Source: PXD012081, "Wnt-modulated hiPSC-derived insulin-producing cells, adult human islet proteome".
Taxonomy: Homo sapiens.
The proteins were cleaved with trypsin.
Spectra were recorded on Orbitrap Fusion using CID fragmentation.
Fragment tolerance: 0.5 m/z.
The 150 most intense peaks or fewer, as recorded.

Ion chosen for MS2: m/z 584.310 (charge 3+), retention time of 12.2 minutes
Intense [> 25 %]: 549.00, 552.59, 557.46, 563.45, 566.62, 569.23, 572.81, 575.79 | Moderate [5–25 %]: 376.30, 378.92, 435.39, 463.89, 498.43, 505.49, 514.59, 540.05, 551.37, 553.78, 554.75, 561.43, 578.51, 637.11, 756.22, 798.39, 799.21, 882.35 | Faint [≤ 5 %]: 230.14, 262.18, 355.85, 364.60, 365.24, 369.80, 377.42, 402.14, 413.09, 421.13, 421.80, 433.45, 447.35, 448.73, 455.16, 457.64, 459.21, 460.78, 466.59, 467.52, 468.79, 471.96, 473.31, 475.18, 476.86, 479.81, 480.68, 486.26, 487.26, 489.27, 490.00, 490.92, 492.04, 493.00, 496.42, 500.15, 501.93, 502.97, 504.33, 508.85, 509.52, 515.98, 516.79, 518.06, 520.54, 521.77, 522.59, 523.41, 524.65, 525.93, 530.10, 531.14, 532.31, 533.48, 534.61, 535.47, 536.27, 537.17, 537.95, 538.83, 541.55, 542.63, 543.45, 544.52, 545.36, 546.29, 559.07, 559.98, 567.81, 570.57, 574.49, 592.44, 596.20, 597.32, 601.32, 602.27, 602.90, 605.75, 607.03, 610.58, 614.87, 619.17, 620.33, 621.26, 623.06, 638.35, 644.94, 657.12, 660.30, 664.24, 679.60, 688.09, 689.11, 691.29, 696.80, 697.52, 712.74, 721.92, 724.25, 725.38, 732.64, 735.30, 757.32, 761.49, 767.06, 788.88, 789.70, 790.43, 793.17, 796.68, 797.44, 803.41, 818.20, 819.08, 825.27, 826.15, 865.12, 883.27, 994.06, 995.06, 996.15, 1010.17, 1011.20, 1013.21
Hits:
#1 [TMT6plex]-STNSHLGTSNM[Oxidation]K[TMT6plex] [almost certain]
Modified residues: a TMT 6/10/11-plex tag on the N-terminus, oxidation on M11 and a TMT 6/10/11-plex tag on K12
Calculated monoisotopic mass: 1749.9085 Da
Intensity explained: 25%
Bond coverage: 7 of 11
Protein match: Replication factor C subunit 1 (RFC1, P35251)
Residues: 131-142
Species: Homo sapiens
Observed mass: 1749.908 Da
Peak annotations: 549.00 -> b9-H2O++; 557.46 -> b9++ or y8-H2O++; 566.62 -> y8++; 578.51 -> parent-H2O+++; 378.92 -> b5++; 463.89 -> b7++; 435.39 -> b6++; 376.30 -> y1; 882.35 -> y6; 756.22 -> b5; 637.11 -> y3; 724.25 -> y4; 883.27 -> y6 isotope; 725.38 -> y4 isotope; 377.42 -> y1 isotope